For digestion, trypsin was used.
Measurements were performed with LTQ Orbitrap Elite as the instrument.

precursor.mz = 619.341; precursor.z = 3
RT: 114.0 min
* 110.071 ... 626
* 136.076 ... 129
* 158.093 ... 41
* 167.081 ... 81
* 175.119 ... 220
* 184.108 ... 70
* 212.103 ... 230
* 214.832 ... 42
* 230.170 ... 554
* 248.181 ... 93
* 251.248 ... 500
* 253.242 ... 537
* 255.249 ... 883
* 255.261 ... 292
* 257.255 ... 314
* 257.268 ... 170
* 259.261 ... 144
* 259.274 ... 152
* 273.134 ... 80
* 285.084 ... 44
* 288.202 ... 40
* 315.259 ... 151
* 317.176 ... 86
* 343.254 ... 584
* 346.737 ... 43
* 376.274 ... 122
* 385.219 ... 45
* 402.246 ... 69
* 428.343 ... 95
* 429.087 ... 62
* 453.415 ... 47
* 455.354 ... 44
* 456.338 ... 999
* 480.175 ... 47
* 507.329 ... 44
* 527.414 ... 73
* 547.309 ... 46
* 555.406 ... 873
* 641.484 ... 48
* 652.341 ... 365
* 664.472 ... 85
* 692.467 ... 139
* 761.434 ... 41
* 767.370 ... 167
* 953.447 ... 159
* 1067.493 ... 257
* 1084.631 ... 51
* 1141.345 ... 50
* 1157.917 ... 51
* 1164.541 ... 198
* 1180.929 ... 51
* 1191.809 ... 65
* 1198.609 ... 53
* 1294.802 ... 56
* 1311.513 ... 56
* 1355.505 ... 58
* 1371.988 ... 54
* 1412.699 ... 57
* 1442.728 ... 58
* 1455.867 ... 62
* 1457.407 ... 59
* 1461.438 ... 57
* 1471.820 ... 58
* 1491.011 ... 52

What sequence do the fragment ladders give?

A neutral mass of 1855.001 Da follows from the precursor at m/z 619.341 with charge 3+.

From the C-terminus, the y series, with water plus one proton (19.018) as its origin:
y1 175.119: +156.101 = R
y2 288.202: +113.083 = L/I
y3 402.246: +114.044 = N
y5 652.341: +250.095 = perhaps S + Y (order unknown)
y6 767.370: +115.029 = D
y7 953.447: +186.077 = W
y8 1067.493: +114.046 = N
y9 1164.541: +97.048 = P
Subtracting the last y ion from MH+: 691.47 = a gap, left open

For the b series, read from the N-terminus and start from a proton (1.007):
b1 343.254: +342.247 = L/I with the terminal +229.16
b2 456.338: +113.084 = L/I
b3 555.406: +99.068 = V
b4 692.467: +137.061 = H

From these steps alone: [TMT6plex]-LLVHPNWD<gap 250.095>NLR. Leu and Ile weigh the same, so both are written L.

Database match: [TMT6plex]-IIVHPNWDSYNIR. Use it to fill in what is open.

- SY: calculated 250.095, observed 250.095
The whole peptide comes to 1854.994 Da, against 1855.001 measured.

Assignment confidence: 0.99
Identified fragments: 110.071 -> Imm-H | 136.076 -> Imm-Y | 158.093 -> y1-NH3 | 175.119 -> y1 | 184.108 -> int(PN-CO) | 212.103 -> int(PN) | 230.170 -> whole tag | 288.202 -> y2 | 315.259 -> a1 | 343.254 -> b1 | 346.737 -> b4^2 | 385.219 -> y3-NH3 | 402.246 -> y3 | 428.343 -> a2 | 456.338 -> b2 | 480.175 -> int(DSYN) | 527.414 -> a3 | 555.406 -> b3 | 652.341 -> y5 | 664.472 -> a4 | 692.467 -> b4 | 767.370 -> y6 | 953.447 -> y7 | 1067.493 -> y8 | 1164.541 -> y9